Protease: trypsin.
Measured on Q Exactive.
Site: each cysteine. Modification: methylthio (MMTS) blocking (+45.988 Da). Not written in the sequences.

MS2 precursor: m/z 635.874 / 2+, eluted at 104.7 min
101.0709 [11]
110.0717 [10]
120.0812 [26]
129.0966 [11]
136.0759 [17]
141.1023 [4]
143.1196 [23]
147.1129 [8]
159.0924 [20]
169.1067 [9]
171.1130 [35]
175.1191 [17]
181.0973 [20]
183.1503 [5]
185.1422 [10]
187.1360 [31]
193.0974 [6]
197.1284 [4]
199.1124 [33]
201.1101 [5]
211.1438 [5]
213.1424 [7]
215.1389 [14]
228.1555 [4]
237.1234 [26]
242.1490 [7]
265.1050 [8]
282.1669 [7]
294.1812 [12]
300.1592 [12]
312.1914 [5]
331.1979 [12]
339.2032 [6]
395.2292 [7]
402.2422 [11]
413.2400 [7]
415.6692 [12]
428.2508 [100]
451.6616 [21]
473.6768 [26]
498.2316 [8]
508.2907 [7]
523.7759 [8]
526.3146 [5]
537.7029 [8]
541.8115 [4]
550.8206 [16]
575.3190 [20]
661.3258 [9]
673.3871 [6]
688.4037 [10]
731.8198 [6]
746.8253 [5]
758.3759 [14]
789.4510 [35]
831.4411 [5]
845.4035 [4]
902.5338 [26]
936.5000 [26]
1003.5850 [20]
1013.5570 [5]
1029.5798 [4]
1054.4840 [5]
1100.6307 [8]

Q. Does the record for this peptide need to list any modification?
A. No modification to report.

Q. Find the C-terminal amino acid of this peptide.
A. That is lysine (K).

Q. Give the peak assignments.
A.
428.2508	y4
789.4510	y7
171.1130	b2
120.0812	imm F
902.5338	y8
143.1196	a2
1003.5850	y9
575.3190	y5
550.8206	y10++
331.1979	y3
294.1812	internal-PTI-H2O
688.4037	y6
1100.6307	y10
147.1129	y1
395.2292	y7++
413.2400	internal-PTIT
312.1914	internal-PTI
541.8115	y10-H2O++

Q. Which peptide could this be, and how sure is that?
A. VAPTITLFPPSK, 0.99

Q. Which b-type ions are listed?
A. b2.

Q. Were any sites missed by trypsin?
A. No, none.